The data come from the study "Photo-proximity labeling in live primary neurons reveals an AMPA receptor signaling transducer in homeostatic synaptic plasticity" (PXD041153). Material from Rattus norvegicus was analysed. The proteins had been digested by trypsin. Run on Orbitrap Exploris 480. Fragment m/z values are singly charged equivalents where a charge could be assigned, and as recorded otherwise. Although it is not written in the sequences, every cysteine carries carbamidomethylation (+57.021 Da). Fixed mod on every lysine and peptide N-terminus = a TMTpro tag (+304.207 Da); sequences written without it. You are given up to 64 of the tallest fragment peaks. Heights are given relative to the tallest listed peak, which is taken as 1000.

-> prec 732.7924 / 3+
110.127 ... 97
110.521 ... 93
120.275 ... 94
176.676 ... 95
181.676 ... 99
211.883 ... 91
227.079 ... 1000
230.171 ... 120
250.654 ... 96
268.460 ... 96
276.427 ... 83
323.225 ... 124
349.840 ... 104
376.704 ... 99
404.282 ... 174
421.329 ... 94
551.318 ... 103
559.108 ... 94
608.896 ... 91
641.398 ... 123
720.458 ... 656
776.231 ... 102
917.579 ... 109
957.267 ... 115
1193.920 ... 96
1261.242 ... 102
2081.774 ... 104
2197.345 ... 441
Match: VM[+15.9949]PLSKPVPATK
Probability correct: 90%
Monoisotopic mass: 2195.3533 Da
Share of listed intensity explained: 20%
Source protein: Kinesin-like protein KIF1A (Kif1a, F1M4A4)
Location: 1114-1125
Peak identities: 720.458 -> y4, 404.282 -> b1, 551.318 -> b2